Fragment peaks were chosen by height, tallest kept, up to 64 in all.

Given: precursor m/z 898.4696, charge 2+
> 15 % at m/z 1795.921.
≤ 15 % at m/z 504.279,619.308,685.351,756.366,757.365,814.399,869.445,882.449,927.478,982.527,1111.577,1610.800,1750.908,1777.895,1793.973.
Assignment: [+57.0215]-KQELEEILHDLESR (0.20); alternatively K[+57.0215]QELEEILHDLESR (0.15)
Localization is not certain.
Fragment ions under the best match:
- prec, 1795.92
- y7, 869.45
- y13, 1610.80
- b7, 927.48
- y8, 982.53
- y5, 619.31
- y6, 756.37
- y4, 504.28
- b6, 814.40
- b5, 685.35
- y9, 1111.58

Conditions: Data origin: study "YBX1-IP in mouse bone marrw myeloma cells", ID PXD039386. Source species: Mus musculus. Conditions of this sample: material: bone marrow myeloma cells; treatment: immunoprecipitation with anti-YBX1 antibody; extract: YBX1 immunoprecipitate, in-gel trypsin digest. enzyme=trypsin. Spectra from Q Exactive HF, fragmentation method CID.